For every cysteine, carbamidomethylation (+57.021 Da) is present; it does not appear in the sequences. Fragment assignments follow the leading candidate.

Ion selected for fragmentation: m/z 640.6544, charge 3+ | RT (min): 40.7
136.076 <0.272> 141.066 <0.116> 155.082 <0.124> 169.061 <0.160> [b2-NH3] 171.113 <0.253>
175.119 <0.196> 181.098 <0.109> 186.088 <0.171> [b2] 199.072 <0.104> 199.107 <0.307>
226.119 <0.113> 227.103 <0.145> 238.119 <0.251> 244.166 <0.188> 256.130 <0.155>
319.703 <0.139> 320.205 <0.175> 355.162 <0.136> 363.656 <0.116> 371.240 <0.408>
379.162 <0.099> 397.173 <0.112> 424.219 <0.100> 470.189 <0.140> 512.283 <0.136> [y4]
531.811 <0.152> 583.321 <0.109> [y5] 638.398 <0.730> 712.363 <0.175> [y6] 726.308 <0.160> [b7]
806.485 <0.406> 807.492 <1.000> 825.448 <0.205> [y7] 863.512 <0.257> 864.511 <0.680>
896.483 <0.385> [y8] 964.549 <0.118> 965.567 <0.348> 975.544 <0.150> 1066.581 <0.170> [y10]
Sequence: ANPEQDAQGIAIEAHLDK
How sure: probable, 90%
Modifications: none
Chemical formula: C81H130N24O30
Calculated mass: 1918.9385 Da
Error: +1.5 ppm
Intensity explained: 18%
Backbone bonds with an ion: 8 of 17
Protein match: Translation initiation factor IF-2 (infB, A0ABY6IDD9)
Observed mass: 1918.941 Da
Residues the ladder does not order: A1-N2, P3-A7, G9-I10, H15-K18

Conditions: The sample was prepared from Streptomyces peucetius subsp. caesius. The proteins were cleaved with trypsin. The instrument was Q Exactive HF, and the fragmentation method was HCD.